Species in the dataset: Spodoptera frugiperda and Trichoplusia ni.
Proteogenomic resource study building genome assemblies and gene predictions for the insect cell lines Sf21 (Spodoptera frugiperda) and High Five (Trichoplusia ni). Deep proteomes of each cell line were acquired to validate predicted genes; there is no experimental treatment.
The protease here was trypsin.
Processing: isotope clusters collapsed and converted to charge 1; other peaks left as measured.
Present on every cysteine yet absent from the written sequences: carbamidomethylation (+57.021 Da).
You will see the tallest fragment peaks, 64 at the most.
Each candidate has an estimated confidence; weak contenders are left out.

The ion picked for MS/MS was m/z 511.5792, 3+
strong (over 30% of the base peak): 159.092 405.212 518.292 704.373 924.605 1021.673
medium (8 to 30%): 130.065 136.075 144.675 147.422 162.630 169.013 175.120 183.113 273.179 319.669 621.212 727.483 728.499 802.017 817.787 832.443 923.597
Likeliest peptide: EVDDLEQWITER 90%
Chemical formula: C66H101N17O25 | Mass error: +0.2 ppm | Matched intensity: 44% | Order not shown by the fragments: E1-E6, T10-E11
What each peak is:
immonium W	159.092
y1	175.120
y3	405.212
y4	518.292
y5	704.373
y6	832.443